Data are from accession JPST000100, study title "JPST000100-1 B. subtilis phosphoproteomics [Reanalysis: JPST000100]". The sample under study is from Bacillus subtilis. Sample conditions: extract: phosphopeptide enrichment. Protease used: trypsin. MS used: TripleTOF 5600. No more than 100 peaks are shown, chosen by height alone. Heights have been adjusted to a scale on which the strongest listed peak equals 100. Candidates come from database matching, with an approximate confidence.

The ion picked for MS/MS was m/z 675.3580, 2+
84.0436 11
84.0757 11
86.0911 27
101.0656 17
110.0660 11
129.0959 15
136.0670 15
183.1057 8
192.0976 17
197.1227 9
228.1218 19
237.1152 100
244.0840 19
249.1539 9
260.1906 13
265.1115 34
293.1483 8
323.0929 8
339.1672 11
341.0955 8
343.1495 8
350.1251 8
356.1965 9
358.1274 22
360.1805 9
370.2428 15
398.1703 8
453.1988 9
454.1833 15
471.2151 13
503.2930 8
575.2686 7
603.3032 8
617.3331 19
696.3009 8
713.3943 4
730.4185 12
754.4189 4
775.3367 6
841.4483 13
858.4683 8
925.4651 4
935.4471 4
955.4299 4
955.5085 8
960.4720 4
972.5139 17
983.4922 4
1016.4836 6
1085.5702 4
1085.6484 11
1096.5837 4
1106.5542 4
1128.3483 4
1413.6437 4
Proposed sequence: TYINQLNDQIK (0.90)
Mods: none | Chemical formula: C59H96N16O20 | Share of listed intensity explained: 15% | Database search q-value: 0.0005 | Protein match: 2,3-bisphosphoglycerate-independent phosphoglycerate mutase (gpmI, P39773) | Location: 162-172 | Taxon: Bacillus subtilis
Fragment matches:
84.04	imm. Q-NH3
370.24	y3-H2O
617.33	y5
713.39	y6-NH3
730.42	y6
841.45	y7-NH3
858.47	y7
972.51	y8